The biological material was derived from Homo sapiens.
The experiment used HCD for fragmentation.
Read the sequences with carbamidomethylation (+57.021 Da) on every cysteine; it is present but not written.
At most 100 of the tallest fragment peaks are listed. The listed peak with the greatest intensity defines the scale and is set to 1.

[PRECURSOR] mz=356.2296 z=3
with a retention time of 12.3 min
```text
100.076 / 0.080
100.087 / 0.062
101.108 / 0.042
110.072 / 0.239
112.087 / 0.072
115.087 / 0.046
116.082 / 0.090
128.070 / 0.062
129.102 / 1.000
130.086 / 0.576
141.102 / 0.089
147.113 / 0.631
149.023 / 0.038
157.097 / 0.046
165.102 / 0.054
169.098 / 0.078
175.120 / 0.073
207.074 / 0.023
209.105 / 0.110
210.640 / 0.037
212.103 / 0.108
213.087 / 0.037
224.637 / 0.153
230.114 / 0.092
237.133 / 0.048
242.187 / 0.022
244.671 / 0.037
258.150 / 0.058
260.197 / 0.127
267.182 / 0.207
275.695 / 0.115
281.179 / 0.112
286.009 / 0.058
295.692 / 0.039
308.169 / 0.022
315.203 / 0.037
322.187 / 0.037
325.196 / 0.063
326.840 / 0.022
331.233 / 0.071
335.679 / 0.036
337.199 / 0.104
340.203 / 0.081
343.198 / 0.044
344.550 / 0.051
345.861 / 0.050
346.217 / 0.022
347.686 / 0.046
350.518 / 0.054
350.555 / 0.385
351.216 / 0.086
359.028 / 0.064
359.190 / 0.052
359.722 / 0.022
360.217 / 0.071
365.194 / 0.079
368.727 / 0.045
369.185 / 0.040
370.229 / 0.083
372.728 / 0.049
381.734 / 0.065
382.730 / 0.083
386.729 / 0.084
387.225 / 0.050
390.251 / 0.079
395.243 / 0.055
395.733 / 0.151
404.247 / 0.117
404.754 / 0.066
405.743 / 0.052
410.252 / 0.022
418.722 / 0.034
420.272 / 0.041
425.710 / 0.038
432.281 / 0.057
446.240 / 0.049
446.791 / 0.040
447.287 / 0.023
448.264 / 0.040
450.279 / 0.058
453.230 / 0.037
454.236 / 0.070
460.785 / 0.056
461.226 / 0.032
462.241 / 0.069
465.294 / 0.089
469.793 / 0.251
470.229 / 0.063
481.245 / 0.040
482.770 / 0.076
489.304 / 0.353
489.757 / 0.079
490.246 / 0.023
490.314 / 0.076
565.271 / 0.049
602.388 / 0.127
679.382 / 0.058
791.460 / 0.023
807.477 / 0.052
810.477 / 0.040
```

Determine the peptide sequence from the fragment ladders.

Precursor: m/z 356.2296; charge: 3+; neutral mass: 1065.667 Da.

y series | from C-terminus | start H2O + H+ (19.018):
y1 147.113: +128.095 = K
y2 260.197: +113.084 = L/I
y3 331.233: +71.036 = A
y4 432.281: +101.048 = T
y5 489.304: +57.023 = G
y6 602.388: +113.084 = L/I
y8 810.477: +208.089 = a gap consistent with A + H
Final y -> MH+: 256.20 = a gap consistent with K + K

b-ion series, N-terminus onward, starting at 1.007 (a proton):
b? 465.294: +464.287 = an unassigned stretch
b? 807.477: +342.183 = a gap consistent with R + W
What is left from the last b ion to MH+ less water: 241.19 = a gap consistent with K + L/I

That gives [256.20][208.089]LGTALK; these steps do not settle the rest. I and L are not distinguished.

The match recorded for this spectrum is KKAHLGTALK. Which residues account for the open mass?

KK accounts for the 256.20 gap (calc. 256.190).
AH accounts for the 208.089 gap (calc. 208.096).
Whole peptide: calculated 1065.666 Da, measured 1065.667.

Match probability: 99%
Fragment matches: {"101.11": "a1", "110.07": "imm. H", "129.10": "b2++", "130.09": "y1-NH3", "147.11": "y1", "209.11": "internal AH", "212.10": "internal GTA-H2O", "224.64": "b4-NH3++", "230.11": "internal GTA", "242.19": "y2-H2O", "260.20": "y2", "281.18": "b5-NH3++", "322.19": "internal AHL", "331.23": "y3", "337.20": "internal KAH", "343.20": "internal LGTA", "350.56": "parent-NH3+++", "359.72": "b7-H2O++", "360.22": "b7-NH3++", "368.73": "b7++", "370.23": "y7++", "395.24": "b8-H2O++", "395.73": "b8-NH3++", "404.25": "b8++", "405.74": "y8++", "432.28": "y4", "447.29": "b4-H2O", "448.26": "b4-NH3", "450.28": "internal KAHL", "460.79": "b9++", "465.29": "b4", "469.79": "y9++", "489.30": "y5", "602.39": "y6", "807.48": "b8", "810.48": "y8"}